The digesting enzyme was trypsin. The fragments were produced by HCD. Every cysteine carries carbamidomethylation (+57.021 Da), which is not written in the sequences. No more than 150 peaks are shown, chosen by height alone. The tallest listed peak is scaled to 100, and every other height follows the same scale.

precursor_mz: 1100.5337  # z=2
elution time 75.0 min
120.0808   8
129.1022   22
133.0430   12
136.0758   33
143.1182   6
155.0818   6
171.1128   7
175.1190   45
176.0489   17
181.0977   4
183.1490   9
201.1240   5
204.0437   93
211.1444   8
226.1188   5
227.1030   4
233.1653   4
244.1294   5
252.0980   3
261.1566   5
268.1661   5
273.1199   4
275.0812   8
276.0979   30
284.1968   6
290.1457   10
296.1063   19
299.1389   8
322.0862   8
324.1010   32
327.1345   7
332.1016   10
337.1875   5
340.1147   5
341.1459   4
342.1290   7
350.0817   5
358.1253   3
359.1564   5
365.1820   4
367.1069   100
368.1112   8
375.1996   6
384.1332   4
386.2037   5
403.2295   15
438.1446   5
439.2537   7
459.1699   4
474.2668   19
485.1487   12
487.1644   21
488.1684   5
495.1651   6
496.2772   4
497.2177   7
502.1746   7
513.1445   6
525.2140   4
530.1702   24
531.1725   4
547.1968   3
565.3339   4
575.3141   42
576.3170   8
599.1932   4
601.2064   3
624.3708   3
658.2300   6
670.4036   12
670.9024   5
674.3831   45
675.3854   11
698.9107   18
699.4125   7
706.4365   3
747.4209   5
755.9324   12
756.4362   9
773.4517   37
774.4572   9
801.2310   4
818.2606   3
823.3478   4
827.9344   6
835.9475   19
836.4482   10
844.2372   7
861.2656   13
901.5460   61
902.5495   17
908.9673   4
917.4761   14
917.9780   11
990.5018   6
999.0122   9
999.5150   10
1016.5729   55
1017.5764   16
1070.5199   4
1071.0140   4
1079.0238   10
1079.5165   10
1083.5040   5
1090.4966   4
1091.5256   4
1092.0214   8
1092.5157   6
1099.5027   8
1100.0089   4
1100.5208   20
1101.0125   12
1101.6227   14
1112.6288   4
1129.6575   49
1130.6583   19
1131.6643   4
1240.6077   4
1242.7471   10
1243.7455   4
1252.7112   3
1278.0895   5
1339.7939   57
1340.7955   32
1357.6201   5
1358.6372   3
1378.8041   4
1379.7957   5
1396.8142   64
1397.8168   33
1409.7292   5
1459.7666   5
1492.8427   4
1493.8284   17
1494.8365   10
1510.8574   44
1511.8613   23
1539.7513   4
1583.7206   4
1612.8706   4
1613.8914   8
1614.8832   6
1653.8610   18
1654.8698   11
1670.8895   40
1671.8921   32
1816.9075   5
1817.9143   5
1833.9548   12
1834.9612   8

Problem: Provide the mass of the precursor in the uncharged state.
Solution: From (m/z − 1.00728) × 2 we get 2199.053 Da.

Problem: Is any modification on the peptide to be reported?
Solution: Yes, the peptide has carbamylation on the N-terminus.

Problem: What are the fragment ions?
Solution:
175.1190 y1
290.1457 y2
403.2295 y3
474.2668 y4
575.3141 y5
674.3831 y6
773.4517 y7
901.5460 y8
1016.5729 y9
1129.6575 y10
565.3339 y10^2
1242.7471 y11
1339.7939 y12
670.4036 y12^2
1396.8142 y13
698.9107 y13^2
1510.8574 y14
755.9324 y14^2
1670.8895 y15
835.9475 y15^2
1833.9548 y16
917.4761 y16^2
999.0122 y17^2
204.0437 b1
367.1069 b2
530.1702 b3
861.2656 b6
273.1199 y2-NH3
386.2037 y3-NH3
1112.6288 y10-NH3
1378.8041 y13-H2O
1379.7957 y13-NH3
1492.8427 y14-H2O
1493.8284 y14-NH3
747.4209 y14-NH3^2
1653.8610 y15-NH3
908.9673 y16-NH3^2
990.5018 y17-NH3^2
844.2372 b6-NH3
176.0489 a1
502.1746 a3
1091.5256 precursor-H2O^2
1092.0214 precursor-NH3^2
155.0818 internal-GP
183.1490 internal-PI-CO
201.1240 internal-VT
211.1444 internal-PI
244.1294 internal-DK
268.1661 internal-GPI
275.0812 internal-CN
296.1063 internal-YC-CO
299.1389 internal-YY-CO
324.1010 internal-YC
327.1345 internal-YY
332.1016 internal-CNG
438.1446 internal-YCN
439.2537 internal-PILD
487.1644 internal-YYC
495.1651 internal-YCNG
601.2064 internal-YYCN
133.0430 imm C(cam)
136.0758 imm Y
368.1112 b2 M+1
488.1684 internal-YYC M+1
531.1725 b3 M+1
576.3170 y5 M+1
670.9024 y12^2 M+1
675.3854 y6 M+1
699.4125 y13^2 M+1
756.4362 y14^2 M+1
774.4572 y7 M+1
836.4482 y15^2 M+1
902.5495 y8 M+1
917.9780 y16^2 M+1
999.5150 y17^2 M+1
1017.5764 y9 M+1
1092.5157 precursor-NH3^2 M+1
1130.6583 y10 M+1
1131.6643 y10 M+2
1243.7455 y11 M+1
1340.7955 y12 M+1
1397.8168 y13 M+1
1494.8365 y14-NH3 M+1
1511.8613 y14 M+1
1654.8698 y15-NH3 M+1
1671.8921 y15 M+1
1834.9612 y16 M+1

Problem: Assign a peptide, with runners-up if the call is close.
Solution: (+43.01)-CYYCNGPILDKVVTALDR
Confidence in the match: almost certain, 99%

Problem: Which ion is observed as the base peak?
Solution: For m/z 367.1069, the assignment is b2: the first 2 residues (CY), charge 1+.

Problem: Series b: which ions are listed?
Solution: b1, b2, b3 and b6.